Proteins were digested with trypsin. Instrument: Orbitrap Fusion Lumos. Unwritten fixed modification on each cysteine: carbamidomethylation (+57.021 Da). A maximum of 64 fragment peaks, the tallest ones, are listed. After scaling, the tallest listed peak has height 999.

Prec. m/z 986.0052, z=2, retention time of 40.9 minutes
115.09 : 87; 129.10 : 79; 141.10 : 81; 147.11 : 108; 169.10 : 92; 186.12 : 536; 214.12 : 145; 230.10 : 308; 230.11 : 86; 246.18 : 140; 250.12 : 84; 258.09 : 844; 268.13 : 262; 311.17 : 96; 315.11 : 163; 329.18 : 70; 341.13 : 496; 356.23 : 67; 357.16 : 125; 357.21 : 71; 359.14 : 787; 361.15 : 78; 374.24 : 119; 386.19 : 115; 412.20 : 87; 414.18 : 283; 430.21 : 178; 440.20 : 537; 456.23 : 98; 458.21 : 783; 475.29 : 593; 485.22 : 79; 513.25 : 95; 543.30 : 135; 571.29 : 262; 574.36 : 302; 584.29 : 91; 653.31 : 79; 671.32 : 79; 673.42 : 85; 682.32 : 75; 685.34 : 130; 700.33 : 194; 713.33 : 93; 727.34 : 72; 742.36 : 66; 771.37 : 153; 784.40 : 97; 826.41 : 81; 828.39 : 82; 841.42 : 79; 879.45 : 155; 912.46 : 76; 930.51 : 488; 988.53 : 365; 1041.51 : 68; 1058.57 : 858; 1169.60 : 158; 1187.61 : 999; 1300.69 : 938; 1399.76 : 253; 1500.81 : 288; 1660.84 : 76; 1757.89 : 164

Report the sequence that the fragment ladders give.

With a charge of 2+, the precursor at m/z 986.0052 amounts to 1969.996 Da as a neutral molecule.

y-ion ladder, read starting at the C-terminus, from H2O plus a proton (19.018):
y1 147.11: +128.09 = K
y2 246.18: +99.07 = V
y3 374.24: +128.06 = Q
y4 475.29: +101.05 = T
y5 574.36: +99.07 = V
y6 673.42: +99.06 = V
y8 930.51: +257.09 = maybe C(+57.02) + P, or E + Q; order not shown
y? 1058.57: +128.06 = maybe Q, or A + G; order not shown
y? 1187.61: +129.04 = E
y? 1300.69: +113.08 = L/I
y? 1399.76: +99.07 = V
y? 1500.81: +101.05 = T
y? 1660.84: +160.03 = C(+57.02)
y? 1757.89: +97.05 = P
Delta (MH+ - last y): 213.11 = maybe G + R, or N + V; order not shown

b series, read from the N-terminus, starting from a proton (1.007):
b2 214.12: +213.11 = maybe G + R, or N + V; order not shown
b3 311.17: +97.05 = P
b? 671.32: +360.15 = a stretch that the mass alone does not identify
b? 784.40: +113.08 = L/I
b? 1041.51: +257.11 = maybe A + W, or E + Q; order not shown

Putting the steps together: (213.11 Da)PCTVLE(128.06 Da)(257.09 Da)VVTQVK. This is not a full sequence. L = Leu or Ile.

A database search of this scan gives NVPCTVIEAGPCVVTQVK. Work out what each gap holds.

213.11 = NV (calculated 213.111)
128.06 = AG (calculated 128.059)
257.09 = PC(+57.02) (calculated 257.083)
The peptide's calculated mass is 1969.997 Da.

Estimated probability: 0.99
Assigned peaks: 129.10 (y1-H2O) | 147.11 (y1) | 186.12 (a2) | 214.12 (b2) | 230.10 (internal PC-CO) | 230.11 (internal TQ) | 246.18 (y2) | 258.09 (internal PC) | 311.17 (b3) | 315.11 (internal GPC) | 329.18 (internal VTQ) | 341.13 (internal PCT-H2O) | 356.23 (y3-H2O) | 357.16 (internal VPC) | 357.21 (y3-NH3) | 359.14 (internal PCT) | 361.15 (internal CTV) | 374.24 (y3) | 414.18 (internal GPCV) | 456.23 (internal PCVV) | 458.21 (internal VPCT) | 475.29 (y4) | 571.29 (internal PCTVI) | 574.36 (y5) | 653.31 (b6-H2O) | 671.32 (b6) | 673.42 (y6) | 685.34 (internal PCVVTQ) | 700.33 (internal PCTVIE) | 784.40 (b7) | 879.45 (y16 2+) | 930.51 (y8) | 1041.51 (b10) | 1058.57 (y10) | 1169.60 (y11-H2O) | 1187.61 (y11) | 1300.69 (y12) | 1399.76 (y13) | 1500.81 (y14) | 1660.84 (y15) | 1757.89 (y16)